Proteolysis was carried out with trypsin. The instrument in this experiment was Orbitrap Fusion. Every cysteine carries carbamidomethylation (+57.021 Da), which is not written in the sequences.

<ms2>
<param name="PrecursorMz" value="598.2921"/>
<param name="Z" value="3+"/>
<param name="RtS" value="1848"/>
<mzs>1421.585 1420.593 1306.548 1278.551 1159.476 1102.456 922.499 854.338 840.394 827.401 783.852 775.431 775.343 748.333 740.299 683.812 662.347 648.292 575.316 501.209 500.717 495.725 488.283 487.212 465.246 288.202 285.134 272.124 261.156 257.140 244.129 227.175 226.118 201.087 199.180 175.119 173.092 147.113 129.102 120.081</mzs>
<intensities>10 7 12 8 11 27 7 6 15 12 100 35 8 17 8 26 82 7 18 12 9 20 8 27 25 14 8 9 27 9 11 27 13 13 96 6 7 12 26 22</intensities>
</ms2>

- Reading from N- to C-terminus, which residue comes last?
  That is arginine (R).

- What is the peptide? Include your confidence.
  HFDKDGNGFISSAELR [99%]

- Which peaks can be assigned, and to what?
  175.119 (y1 +R), 288.202 (y2 +L), 488.283 (y4 +AE), 575.316 (y5 +S), 662.347 (y6 +S), 775.431 (y7 +I), 922.499 (y8 +F), 285.134 (b2 +HF), 854.338 (b8-NH3), 500.717 (b9-H2O^2+), 501.209 (b9-NH3^2+), 257.140 (a2), 120.081 (immonium F)